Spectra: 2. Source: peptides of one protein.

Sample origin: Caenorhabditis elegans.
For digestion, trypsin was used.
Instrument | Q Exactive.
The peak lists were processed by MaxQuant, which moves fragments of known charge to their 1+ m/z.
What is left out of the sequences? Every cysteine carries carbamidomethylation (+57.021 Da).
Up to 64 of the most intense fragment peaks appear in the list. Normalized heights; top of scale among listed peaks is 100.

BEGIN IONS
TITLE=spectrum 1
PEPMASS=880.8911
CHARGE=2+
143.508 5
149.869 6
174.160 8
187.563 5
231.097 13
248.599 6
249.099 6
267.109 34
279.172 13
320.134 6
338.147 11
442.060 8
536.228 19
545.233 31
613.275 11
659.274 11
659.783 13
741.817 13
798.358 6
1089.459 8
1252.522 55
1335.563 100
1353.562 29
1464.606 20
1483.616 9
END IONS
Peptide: EHAVQHEEEYTELF
Est. probability: 0.99
Lower-ranked matches: nothing close
Explained peaks:
int(TE) 231.097
b2-H2O 249.099
b2 267.109
y2 279.172
b3-H2O 320.134
b3 338.147
b9-H2O++ 536.228
b9++ 545.233
b12++ 741.817
b13++ 798.358
b9 1089.459
b10 1252.522
b11-H2O 1335.563
b11 1353.562
b12-H2O 1464.606

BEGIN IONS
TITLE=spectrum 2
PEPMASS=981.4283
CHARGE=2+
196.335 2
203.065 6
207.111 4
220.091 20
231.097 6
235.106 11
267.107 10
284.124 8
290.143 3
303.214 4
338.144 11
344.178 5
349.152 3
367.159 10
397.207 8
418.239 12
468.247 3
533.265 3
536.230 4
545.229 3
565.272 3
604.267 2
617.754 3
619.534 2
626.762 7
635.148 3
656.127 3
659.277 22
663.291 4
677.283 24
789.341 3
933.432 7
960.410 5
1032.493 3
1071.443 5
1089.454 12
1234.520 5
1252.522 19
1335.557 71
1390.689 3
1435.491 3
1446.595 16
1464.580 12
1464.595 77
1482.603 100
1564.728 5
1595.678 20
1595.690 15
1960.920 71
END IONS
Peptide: EHAVQHEEEYTELFSN
Est. probability: 0.99
Lower-ranked matches: nothing close
Explained peaks:
y2-NH3 203.065
int(FS-CO) 207.111
y2 220.091
int(TE) 231.097
int(FS) 235.106
b2 267.107
b3 338.144
int(TEL) 344.178
y3-H2O 349.152
y3 367.159
b9-H2O++ 536.230
b9++ 545.229
b5 565.272
b10-H2O++ 617.754
b10++ 626.762
b11++ 677.283
b13-H2O++ 789.341
b8 960.410
b9-H2O 1071.443
b9 1089.454
b10 1252.522
b11-H2O 1335.557
b12-H2O 1464.595
b12 1482.603
b13 1595.690

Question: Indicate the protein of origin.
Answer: Propionyl-CoA carboxylase beta chain, mitochondrial (pccb-1, Q20676).

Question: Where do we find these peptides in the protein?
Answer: EHAVQHEEEYTELF (474-487), EHAVQHEEEYTELFSN (474-489).

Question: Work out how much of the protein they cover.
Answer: Coverage by residue: 16 of 536 (3%).